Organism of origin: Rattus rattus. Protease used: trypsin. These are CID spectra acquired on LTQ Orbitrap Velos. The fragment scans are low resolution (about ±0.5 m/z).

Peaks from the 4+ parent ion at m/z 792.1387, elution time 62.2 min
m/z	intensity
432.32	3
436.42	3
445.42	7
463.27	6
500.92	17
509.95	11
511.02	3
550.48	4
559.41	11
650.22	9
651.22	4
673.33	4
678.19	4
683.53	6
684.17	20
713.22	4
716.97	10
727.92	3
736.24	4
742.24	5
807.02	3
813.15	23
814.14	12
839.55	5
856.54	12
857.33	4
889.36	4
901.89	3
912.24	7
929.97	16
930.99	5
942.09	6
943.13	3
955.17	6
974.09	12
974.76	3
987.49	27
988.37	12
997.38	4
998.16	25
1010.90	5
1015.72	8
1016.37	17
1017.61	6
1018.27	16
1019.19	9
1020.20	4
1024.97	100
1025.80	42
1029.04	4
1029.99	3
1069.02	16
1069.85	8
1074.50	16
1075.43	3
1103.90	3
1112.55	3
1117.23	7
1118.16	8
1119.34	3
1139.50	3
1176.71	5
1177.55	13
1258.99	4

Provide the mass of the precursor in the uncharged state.
First m/z − 1.00728, then × 4: 3164.526 Da.

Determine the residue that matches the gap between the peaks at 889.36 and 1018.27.
Gap of 128.91 observed, consistent with residue mass 129.04 for glutamate (E).

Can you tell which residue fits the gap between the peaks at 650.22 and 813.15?
The separation is 162.93, consistent with tyrosine (Y) at residue mass 163.06.

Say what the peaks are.
463.27,b2
559.41,b8^2
650.22,y5
651.22,y5 M+1
673.33,b4
716.97,y17^3
807.02,b12^2
813.15,y6
814.14,y6 M+1
856.54,b13^2
889.36,b6
929.97,b14^2
987.49,b15^2
1016.37,y16-NH3^2 or y16-H2O^2
1018.27,b7
1019.19,b7 M+1
1024.97,y16^2
1069.02,b16^2
1074.50,y17^2
1112.55,b17^2
1177.55,b18^2

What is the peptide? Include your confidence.
[iTRAQ8plex]-GTPLDTEVPLERVFDYSEYW[Dioxidation]EGAR
ID confidence: highly likely

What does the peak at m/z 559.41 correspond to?
The peak at m/z 559.41 comes from b8^2, that is, the first 8 residues (GTPLDTEV), charge 2+.

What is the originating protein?
Pyruvate carboxylase, mitochondrial (Pc, P52873, Rattus norvegicus), residues 819 to 842.